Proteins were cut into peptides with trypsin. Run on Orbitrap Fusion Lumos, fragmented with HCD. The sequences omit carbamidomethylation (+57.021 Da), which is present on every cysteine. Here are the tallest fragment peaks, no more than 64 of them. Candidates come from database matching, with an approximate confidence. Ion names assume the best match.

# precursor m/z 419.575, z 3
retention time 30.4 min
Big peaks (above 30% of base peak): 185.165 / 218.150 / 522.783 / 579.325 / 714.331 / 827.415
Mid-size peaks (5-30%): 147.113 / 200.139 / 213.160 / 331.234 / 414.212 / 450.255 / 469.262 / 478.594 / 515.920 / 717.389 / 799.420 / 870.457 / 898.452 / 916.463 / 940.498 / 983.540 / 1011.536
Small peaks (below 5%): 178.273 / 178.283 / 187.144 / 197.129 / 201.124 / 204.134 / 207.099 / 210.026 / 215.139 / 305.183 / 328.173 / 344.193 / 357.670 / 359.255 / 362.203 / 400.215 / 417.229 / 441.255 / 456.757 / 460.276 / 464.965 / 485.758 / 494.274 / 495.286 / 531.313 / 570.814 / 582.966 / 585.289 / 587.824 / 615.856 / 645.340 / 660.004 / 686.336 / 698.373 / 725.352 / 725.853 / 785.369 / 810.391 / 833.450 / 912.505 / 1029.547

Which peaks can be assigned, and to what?
mz,ion
522.783,y(9)^2+
579.325,y(10)^2+
185.165,a(2)
218.150,y(2)
147.113,y(1)
331.234,y(3)
213.160,b(2)
717.389,y(6)
200.139,y(2)-H2O
328.173,GNR internal
441.255,LGNR internal
460.276,y(4)
201.124,y(2)-NH3
570.814,y(10)-NH3^2+
531.313,y(5)
485.758,y(8)-NH3^2+
494.274,y(8)^2+

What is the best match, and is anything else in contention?
VLGNRWAEIAK (confidence 99%)